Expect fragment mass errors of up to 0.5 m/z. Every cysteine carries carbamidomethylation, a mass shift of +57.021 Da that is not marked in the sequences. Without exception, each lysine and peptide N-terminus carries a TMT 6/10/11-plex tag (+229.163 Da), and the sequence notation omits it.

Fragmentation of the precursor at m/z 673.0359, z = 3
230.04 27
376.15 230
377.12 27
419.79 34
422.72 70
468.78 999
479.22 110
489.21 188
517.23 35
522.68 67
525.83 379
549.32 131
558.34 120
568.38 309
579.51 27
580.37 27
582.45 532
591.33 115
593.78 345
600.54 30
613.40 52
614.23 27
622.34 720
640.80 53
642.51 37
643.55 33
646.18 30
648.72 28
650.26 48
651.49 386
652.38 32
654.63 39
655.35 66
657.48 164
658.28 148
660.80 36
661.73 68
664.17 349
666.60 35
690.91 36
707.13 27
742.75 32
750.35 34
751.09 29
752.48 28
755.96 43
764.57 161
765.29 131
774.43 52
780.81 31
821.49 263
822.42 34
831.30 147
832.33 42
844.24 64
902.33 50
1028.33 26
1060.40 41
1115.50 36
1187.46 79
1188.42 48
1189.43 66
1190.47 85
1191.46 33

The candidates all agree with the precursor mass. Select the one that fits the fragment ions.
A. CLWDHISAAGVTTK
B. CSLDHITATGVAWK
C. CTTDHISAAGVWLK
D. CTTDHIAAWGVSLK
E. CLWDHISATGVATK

Select C (CTTDHISAAGVWLK). For the b and y ions, the match counts are 3 for A, 3 for B, 17 for C, 11 for D and 3 for E.

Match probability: 99%
Fragment matches:
376.15 → y1
489.21 → y2
774.43 → y4
831.30 → y5
902.33 → y6
1060.40 → y8
707.13 → b4
844.24 → b5
479.22 → b6++
1115.50 → b8
558.34 → b8++
593.78 → b9++
622.34 → b10++
765.29 → b12++
821.49 → b13++
657.48 → y3-H2O
549.32 → b8-H2O++
377.12 → y1 isotope
832.33 → y5 isotope